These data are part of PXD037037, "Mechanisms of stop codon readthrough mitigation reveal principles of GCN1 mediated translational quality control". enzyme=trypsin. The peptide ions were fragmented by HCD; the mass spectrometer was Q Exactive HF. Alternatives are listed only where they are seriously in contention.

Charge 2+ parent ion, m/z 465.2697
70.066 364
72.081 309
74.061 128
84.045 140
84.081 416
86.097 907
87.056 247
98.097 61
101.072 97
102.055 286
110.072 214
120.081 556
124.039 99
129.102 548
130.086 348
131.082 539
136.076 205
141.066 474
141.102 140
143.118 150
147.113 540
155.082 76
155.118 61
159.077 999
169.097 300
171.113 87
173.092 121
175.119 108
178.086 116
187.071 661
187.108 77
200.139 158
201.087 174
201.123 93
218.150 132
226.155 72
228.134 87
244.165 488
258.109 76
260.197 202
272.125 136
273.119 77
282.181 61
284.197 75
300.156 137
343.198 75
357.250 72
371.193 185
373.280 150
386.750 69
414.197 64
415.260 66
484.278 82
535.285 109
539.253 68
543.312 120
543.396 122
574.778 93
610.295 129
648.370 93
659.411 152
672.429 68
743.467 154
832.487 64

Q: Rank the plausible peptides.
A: GEAEAVILK (99%)

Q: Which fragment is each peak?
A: 72.081 V immonium, 84.045 E-18 immonium, 84.081 K-17 immonium, 86.097 L/I immonium, 102.055 E immonium, 129.102 y1-18, 130.086 y1-17, 147.113 y1, 159.077 a2, 187.071 b2, 258.109 b3, 260.197 y2, 272.125 int AEA, 284.197 int AVI, 300.156 int EAV, 371.193 int AEAV, 373.280 y3, 672.429 y6, 743.467 y7

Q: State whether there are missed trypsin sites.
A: Zero missed sites.

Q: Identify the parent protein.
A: Stomatin-like protein stl-1 (stl-1, H2FLJ1, Caenorhabditis elegans), residues 242 to 250.

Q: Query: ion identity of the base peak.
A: That's a2 at m/z 159.077, in other words the first 2 residues (GE), charge 1+, minus CO.